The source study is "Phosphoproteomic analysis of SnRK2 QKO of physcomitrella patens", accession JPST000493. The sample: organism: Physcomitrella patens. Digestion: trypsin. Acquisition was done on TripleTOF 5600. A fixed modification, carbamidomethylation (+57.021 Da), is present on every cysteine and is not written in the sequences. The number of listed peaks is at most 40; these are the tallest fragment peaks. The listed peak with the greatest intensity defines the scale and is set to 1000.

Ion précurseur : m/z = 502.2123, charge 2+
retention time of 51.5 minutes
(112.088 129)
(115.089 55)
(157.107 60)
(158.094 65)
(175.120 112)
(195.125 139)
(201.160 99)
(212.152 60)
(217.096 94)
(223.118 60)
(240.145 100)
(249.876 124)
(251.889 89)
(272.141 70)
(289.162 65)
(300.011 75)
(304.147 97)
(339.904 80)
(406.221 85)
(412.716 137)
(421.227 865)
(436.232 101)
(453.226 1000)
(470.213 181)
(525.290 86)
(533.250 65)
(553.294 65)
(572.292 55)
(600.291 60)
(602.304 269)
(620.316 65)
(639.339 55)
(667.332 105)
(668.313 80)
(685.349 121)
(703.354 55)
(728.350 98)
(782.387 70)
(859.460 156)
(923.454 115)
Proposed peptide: RM(+15.99)PS(+79.97)FNR
ID confidence: firm, 99%
Next best: -
Modified residues: oxidation on M2 and phosphorylation on S4 | Molecular formula: C38H63N14O14PS | Precursor mass error: -0.6 ppm | Matched intensity: 41%
Ion assignments: immonium R-NH3 112.088, y1-H2O 157.107, y1-NH3 158.094, y1 175.120, b2-CH4SO 240.145, y2-NH3 272.141, y2 289.162, b2 304.147, y3 436.232, precursor-H3PO4^2+ 453.226, b4-H3PO4 470.213, y5-H3PO4 602.304